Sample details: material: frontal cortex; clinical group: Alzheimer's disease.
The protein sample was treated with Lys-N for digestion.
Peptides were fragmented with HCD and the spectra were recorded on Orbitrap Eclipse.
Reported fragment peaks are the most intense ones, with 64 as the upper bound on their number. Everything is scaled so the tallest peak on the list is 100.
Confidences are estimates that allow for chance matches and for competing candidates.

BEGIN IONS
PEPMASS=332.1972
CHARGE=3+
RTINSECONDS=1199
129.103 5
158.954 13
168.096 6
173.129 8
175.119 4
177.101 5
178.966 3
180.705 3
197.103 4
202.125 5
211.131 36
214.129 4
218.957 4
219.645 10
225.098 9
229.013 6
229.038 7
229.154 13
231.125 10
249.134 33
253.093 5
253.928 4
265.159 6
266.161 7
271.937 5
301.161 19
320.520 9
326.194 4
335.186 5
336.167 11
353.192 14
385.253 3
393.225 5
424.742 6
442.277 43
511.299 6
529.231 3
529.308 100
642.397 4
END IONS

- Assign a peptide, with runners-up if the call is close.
  KHSLSGRPL (confidence 99%)

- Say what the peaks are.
  168.096  b3-18(2+)
177.101  b3(2+)
197.103  HS-28 internal
214.129  GR internal
225.098  HS internal
229.154  y2
249.134  b2-17
265.159  y5(2+)
266.161  b2
301.161  SGR internal
326.194  precursor-18(3+)
335.186  b3-18
336.167  b3-17
353.192  b3
385.253  y3
424.742  y8-18(2+)
442.277  y4
511.299  y5-18
529.308  y5
642.397  y6

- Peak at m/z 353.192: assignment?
  m/z 353.192 represents b3, namely the first 3 residues (KHS), charge 1+.